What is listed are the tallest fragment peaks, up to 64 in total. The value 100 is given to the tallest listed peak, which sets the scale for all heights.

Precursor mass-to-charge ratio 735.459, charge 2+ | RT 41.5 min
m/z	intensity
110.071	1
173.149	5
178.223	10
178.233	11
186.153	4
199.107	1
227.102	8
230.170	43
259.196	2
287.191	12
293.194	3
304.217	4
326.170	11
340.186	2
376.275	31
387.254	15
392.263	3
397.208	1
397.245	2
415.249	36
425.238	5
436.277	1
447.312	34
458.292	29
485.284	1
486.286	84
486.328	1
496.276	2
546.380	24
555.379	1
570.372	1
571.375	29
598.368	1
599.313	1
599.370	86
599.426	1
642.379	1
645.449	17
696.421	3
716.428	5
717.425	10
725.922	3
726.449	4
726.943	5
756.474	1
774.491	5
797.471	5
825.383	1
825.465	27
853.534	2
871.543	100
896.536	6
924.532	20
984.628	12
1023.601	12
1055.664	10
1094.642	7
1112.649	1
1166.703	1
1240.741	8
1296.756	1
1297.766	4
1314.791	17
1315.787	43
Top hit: (+229.16)-GQALPEVVAK(+229.16) [99%]
Elemental formula: C61[13C]8H118N14[15N]2O18
Theoretical neutral mass: 1468.9019 Da
Residues the ladder does not order: none
Peak annotations: 199.107 = int(PE-28), 227.102 = int(PE), 230.170 = intact tag, 259.196 = a1, 287.191 = b1, 326.170 = int(PEV), 340.186 = int(LPE), 376.275 = y1, 387.254 = a2, 415.249 = b2, 425.238 = int(PEVV), 436.277 = y6(2+), 447.312 = y2, 458.292 = a3, 486.286 = b3, 496.276 = int(PEVVA), 546.380 = y3, 571.375 = a4, 599.370 = b4, 645.449 = y4, 696.421 = b5, 726.449 = p-18(2+), 726.943 = p-17(2+), 756.474 = y5-18, 774.491 = y5, 797.471 = a6, 825.465 = b6, 853.534 = y6-18, 871.543 = y6, 896.536 = a7, 924.532 = b7, 984.628 = y7, 1023.601 = b8, 1055.664 = y8, 1094.642 = b9, 1166.703 = y9-17

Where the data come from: Organism: Rattus norvegicus. Proteins were subjected to digestion with trypsin. The instrument in this experiment was Q Exactive; ions were fragmented by HCD.